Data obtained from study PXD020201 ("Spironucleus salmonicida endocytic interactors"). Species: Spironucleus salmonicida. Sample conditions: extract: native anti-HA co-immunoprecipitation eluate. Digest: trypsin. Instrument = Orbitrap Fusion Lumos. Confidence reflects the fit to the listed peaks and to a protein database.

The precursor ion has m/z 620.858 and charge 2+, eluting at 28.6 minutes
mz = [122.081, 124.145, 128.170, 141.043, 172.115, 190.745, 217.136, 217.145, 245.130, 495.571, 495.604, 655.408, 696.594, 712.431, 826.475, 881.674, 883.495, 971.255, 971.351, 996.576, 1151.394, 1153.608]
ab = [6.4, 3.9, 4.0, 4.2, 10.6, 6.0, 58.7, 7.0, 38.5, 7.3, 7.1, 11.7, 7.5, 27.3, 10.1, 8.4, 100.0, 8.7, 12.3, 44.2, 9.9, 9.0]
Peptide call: MLIGNGPGQLLK
Posterior probability: 90%
Modified residues: none
Chemical formula: C55H97N15O15S
Matched intensity: 72%
Backbone bonds with an ion: 5 of 11
Neutral mass: 1239.701 Da
Matched peaks:
| m/z | ion |
|---|---|
| 883.495 | y9 |
| 217.136 | a2 |
| 996.576 | y10 |
| 245.130 | b2 |
| 712.431 | y7 |
| 655.408 | y6 |
| 826.475 | y8 |